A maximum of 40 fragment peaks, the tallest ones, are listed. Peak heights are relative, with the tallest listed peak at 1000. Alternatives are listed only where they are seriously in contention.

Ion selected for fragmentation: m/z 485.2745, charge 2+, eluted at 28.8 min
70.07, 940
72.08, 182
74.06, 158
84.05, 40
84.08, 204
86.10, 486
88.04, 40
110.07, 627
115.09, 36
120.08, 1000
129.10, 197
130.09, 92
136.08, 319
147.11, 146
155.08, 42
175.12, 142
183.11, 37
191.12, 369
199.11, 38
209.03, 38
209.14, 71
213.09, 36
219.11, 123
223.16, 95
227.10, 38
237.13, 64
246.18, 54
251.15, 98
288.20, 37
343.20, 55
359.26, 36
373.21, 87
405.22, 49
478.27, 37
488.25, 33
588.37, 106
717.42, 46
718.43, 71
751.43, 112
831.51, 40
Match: FAYGTALVK
Confidence: 0.99
Other candidates: none found
Order not shown by the fragments: F1-A2, G4-A6
Interpreted peaks:
70.07, 940 (?)
72.08, 182 (immonium V)
74.06, 158 (immonium T)
84.05, 40 (?)
84.08, 204 (immonium K-NH3)
86.10, 486 (immonium L/I)
88.04, 40 (?)
110.07, 627 (?)
115.09, 36 (?)
120.08, 1000 (immonium F)
129.10, 197 (y(1)-H2O)
130.09, 92 (y(1)-NH3)
136.08, 319 (immonium Y)
147.11, 146 (y(1))
155.08, 42 (?)
175.12, 142 (?)
183.11, 37 (?)
191.12, 369 (a(2))
199.11, 38 (?)
209.03, 38 (?)
209.14, 71 (?)
213.09, 36 (?)
219.11, 123 (b(2))
223.16, 95 (?)
227.10, 38 (?)
237.13, 64 (?)
246.18, 54 (y(2))
251.15, 98 (?)
288.20, 37 (?)
343.20, 55 (int GTAL)
359.26, 36 (y(3))
373.21, 87 (?)
405.22, 49 (?)
478.27, 37 (?)
488.25, 33 (?)
588.37, 106 (y(6))
717.42, 46 (?)
718.43, 71 (?)
751.43, 112 (y(7))
831.51, 40 (?)

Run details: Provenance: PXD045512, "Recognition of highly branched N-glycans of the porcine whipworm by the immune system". The sample was sourced from Trichuris suis. The study characterises N-glycans of the porcine whipworm Trichuris suis and tests their recognition by lectins, C-reactive protein and infected pig sera using a natural glycan microarray. The deposited LC-MS/MS run is a proteomic identification of a selected SDS-PAGE gel band from worm material. Digestion was done with trypsin. Instrument: Q Exactive.